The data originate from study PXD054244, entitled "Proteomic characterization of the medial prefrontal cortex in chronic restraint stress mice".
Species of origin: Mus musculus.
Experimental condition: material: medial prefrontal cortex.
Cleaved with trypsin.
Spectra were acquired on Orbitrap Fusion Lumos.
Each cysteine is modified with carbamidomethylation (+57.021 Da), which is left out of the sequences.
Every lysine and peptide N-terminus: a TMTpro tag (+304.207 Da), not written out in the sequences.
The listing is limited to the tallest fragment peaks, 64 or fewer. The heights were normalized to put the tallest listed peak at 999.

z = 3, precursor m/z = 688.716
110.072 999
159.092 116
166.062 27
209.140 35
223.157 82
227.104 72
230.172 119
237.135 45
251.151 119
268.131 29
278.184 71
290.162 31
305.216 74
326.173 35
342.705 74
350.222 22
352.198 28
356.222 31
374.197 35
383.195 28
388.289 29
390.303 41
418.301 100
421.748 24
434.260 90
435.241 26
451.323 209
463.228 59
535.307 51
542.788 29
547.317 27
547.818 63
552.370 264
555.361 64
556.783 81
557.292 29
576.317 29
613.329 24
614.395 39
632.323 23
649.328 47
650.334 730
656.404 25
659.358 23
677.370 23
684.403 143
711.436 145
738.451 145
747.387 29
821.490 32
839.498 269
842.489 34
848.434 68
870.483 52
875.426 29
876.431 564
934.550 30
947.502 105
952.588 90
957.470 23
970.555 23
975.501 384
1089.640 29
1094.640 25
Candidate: ETDPEVHLTWTK
ID confidence: almost certain
Theoretical neutral mass: 2063.1185 Da
Intensity explained: 75%
Bond coverage: 11 of 11
Protein: Solute carrier family 12 member 5 (Slc12a5, Q91V14)
Residues: 1021-1032
Taxon: Mus musculus
Residues the ladder does not order: none
Peak assignments:
110.072 999 imm(H)
159.092 116 imm(W)
166.062 27 unknown
209.140 35 internal-VH-CO
223.157 82 internal-HL-CO
227.104 72 internal-PE
230.172 119 unknown
237.135 45 internal-VH
251.151 119 internal-HL
268.131 29 unknown
278.184 71 unknown
290.162 31 unknown
305.216 74 tag ion
326.173 35 internal-PEV
342.705 74 unknown
350.222 22 internal-VHL
352.198 28 internal-HLT
356.222 31 unknown
374.197 35 unknown
383.195 28 unknown
388.289 29 unknown
390.303 41 unknown
418.301 100 unknown
421.748 24 unknown
434.260 90 b(1)
435.241 26 unknown
451.323 209 y(1)
463.228 59 unknown
535.307 51 b(2)
542.788 29 unknown
547.317 27 unknown
547.818 63 unknown
552.370 264 y(2)
555.361 64 unknown
556.783 81 b(7)²⁺
557.292 29 unknown
576.317 29 internal-PEVHL
613.329 24 b(8)²⁺
614.395 39 unknown
632.323 23 b(3)-H2O
649.328 47 unknown
650.334 730 b(3)
656.404 25 unknown
659.358 23 unknown
677.370 23 unknown
684.403 143 unknown
711.436 145 unknown
738.451 145 y(3)
747.387 29 b(4)
821.490 32 y(4)-H2O
839.498 269 y(4)
842.489 34 unknown
848.434 68 a(5)
870.483 52 unknown
875.426 29 unknown
876.431 564 b(5)
934.550 30 unknown
947.502 105 a(6)
952.588 90 y(5)
957.470 23 unknown
970.555 23 unknown
975.501 384 b(6)
1089.640 29 y(6)
1094.640 25 unknown